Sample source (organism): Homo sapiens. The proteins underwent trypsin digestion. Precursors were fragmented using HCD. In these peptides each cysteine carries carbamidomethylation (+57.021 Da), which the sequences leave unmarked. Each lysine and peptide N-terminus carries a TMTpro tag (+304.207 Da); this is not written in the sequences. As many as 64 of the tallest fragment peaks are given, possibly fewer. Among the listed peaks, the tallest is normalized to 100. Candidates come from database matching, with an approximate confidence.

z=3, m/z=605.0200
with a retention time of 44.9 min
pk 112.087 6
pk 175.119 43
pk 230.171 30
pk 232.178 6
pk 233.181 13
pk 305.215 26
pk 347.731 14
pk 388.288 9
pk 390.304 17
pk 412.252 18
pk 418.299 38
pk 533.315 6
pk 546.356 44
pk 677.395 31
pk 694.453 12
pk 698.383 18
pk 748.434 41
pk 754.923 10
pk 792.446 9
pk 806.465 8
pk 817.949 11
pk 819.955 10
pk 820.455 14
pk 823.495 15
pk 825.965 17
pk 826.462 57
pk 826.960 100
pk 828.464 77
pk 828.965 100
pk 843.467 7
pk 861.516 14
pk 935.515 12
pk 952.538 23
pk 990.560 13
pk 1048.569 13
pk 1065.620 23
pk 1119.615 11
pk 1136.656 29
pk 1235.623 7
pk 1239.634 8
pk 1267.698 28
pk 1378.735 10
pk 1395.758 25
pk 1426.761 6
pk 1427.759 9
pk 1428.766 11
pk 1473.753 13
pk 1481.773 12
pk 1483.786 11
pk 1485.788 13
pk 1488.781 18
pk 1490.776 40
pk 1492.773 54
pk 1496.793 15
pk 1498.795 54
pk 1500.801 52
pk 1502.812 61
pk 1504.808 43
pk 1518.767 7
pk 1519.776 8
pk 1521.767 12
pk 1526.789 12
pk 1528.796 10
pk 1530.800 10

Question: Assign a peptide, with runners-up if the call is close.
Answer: LQMAIEESKR
Certainty: 0.99
Other candidates: nothing close

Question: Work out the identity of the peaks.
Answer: [(112.087, "immonium R-NH3"), (175.119, "y1"), (305.215, "tag ion"), (347.731, "y3²⁺"), (390.304, "a1"), (412.252, "y4²⁺"), (418.299, "b1"), (533.315, "y6²⁺"), (546.356, "b2"), (677.395, "b3"), (694.453, "y3"), (698.383, "y9²⁺"), (748.434, "b4"), (806.465, "y4-NH3"), (823.495, "y4"), (861.516, "b5"), (935.515, "y5-NH3"), (952.538, "y5"), (990.560, "b6"), (1065.620, "y6"), (1136.656, "y7"), (1267.698, "y8"), (1378.735, "y9-NH3"), (1395.758, "y9")]

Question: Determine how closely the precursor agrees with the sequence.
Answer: Expected m/z 605.0214; deviation -2.4 ppm.

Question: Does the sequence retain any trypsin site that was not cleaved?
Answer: Cleavage was missed after K9, for a total of 1.

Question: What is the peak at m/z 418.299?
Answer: The peak at m/z 418.299 comes from b1, that is, the first residue (L), charge 1+.

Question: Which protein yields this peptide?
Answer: Epsin-1 (EPN1, Q9Y6I3), residues 238 to 247.